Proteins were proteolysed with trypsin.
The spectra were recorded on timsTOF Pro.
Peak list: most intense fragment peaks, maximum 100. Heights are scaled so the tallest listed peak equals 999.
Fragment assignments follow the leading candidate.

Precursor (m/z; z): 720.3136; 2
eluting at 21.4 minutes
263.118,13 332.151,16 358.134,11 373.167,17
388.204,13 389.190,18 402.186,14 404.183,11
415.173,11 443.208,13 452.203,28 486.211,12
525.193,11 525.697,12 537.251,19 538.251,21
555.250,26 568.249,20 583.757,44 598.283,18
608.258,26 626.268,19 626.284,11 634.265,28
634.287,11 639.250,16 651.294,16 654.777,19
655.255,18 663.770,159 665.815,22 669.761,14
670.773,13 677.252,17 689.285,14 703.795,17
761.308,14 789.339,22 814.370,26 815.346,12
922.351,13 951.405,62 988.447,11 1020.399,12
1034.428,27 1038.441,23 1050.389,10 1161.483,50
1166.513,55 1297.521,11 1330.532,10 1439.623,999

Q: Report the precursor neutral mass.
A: In daltons, 1438.613, from (m/z − 1.00728) × 2.

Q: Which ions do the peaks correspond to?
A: y3-H2O (388.204) | y3-NH3 (389.190) | b4 (402.186) | internal HYN (415.173) | y4 (537.251) | y9++ (555.250) | y10++ (583.757) | b6-H2O (608.258) | b6 (626.268) | y5-NH3 (634.265) | y5 (651.294) | y11-H2O++ (654.777) | y11-NH3++ (655.255) | y11++ (663.770) | b7 (789.339) | y6 (814.370) | y7 (951.405) | b9 (1034.428) | y8 (1038.441) | y10 (1166.513) | precursor (1439.623)

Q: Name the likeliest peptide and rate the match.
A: IC[Carbamidomethyl]GASHYNMQMK
Posterior probability: 0.99
Lower-ranked matches: none